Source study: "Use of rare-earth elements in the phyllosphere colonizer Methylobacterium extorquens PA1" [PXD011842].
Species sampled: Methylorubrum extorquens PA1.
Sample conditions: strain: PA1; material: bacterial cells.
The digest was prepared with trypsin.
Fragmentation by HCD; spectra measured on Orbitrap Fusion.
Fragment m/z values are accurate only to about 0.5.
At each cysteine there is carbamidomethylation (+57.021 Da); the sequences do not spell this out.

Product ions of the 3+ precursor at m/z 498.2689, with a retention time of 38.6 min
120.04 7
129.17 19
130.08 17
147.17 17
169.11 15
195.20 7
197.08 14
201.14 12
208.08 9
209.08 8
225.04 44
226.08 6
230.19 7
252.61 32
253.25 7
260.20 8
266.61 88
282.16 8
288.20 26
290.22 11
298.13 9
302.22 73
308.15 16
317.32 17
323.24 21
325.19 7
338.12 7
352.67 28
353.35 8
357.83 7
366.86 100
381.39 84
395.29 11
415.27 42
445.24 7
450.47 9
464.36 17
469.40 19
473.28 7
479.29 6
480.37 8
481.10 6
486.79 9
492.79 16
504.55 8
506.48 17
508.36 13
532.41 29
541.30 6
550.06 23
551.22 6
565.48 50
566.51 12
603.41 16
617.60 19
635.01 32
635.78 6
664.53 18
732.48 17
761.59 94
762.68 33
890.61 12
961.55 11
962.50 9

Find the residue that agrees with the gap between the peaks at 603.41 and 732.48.
The gap is 129.07, which matches glutamate (E), residue mass 129.04.

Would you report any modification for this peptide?
The answer is no.

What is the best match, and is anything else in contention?
SHGIHAEPVTFGLK [99%]

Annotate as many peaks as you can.
129.17: y_1-H2O, 147.17: y_1, 260.20: y_2, 266.61: b_5++, 282.16: b_3, 302.22: b_6++, 317.32: y_3, 357.83: b_7-H2O++, 366.86: b_7++, 381.39: y_7++, 395.29: b_4, 415.27: b_8++, 464.36: y_4, 469.40: y_13+++, 506.48: b_10-H2O++, 532.41: b_5, 550.06: y_10++, 565.48: y_5, 566.51: y_5 isotope, 603.41: b_6, 617.60: b_12++, 635.01: y_12++, 664.53: y_6, 732.48: b_7, 761.59: y_7, 762.68: y_7 isotope, 890.61: y_8, 961.55: y_9

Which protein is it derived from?
Adenylosuccinate lyase (KEC54_04990, A0AAX3WLQ6), residues 143 to 156 (not unique: other genes encoding it, 2).

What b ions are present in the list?
b3, b4, b5, b6, b7, b8 and b12.